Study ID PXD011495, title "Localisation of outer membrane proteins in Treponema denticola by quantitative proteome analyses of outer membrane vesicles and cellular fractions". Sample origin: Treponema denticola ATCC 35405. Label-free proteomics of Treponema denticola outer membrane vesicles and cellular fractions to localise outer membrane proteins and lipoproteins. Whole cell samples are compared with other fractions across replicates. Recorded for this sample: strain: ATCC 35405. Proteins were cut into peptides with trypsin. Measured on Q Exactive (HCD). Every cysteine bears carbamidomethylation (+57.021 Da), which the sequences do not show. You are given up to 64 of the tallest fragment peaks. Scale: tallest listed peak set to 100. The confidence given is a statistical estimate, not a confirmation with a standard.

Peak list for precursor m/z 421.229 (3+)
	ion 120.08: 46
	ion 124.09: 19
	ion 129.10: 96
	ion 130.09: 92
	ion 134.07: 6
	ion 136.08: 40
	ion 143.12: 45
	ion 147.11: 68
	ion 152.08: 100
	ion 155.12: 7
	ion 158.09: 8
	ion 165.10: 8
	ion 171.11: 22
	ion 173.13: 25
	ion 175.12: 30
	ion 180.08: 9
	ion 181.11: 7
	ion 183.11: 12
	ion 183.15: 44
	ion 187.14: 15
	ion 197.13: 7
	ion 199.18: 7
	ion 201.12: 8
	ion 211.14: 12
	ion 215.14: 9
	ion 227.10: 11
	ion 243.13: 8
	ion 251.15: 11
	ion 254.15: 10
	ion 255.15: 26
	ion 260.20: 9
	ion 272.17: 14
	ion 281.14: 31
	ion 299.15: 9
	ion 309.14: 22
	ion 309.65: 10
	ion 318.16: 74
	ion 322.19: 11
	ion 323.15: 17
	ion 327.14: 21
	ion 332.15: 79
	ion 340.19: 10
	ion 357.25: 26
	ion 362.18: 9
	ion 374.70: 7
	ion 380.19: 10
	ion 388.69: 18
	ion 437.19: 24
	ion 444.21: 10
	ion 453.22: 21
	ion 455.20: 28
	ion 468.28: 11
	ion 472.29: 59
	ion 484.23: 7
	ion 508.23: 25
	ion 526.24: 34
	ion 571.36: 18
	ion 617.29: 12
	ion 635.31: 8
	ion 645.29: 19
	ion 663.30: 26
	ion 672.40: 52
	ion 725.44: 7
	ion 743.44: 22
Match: [+42.0106]-HFQAHLEPIK
Match probability: 85%
Molecular formula: C59H88N16O15 | Share of listed intensity explained: 61% | Protein's organism: Treponema denticola | Order not shown by the fragments: none
Assignments: imm(F) = 120.08, y1-H2O = 129.10, y1-NH3 = 130.09, y1 = 147.11, a1 = 152.08, b1 = 180.08, int. PI-CO = 183.15, int. PI = 211.14, int. LE-CO = 215.14, int. EP = 227.10, int. LE = 243.13, int. HL = 251.15, y2 = 260.20, a2 = 299.15, b2-H2O = 309.14, int. AHL = 322.19, b5-H2O++ = 323.15, b2 = 327.14, b5++ = 332.15, int. LEP = 340.19, y3 = 357.25, int. HLE-H2O = 362.18, int. HLE = 380.19, b6++ = 388.69, b3-H2O = 437.19, b7-H2O++ = 444.21, b7++ = 453.22, b3 = 455.20, y4-H2O = 468.28, int. FQAH = 484.23, b4-H2O = 508.23, b4 = 526.24, a5 = 635.31, b5-H2O = 645.29, b5 = 663.30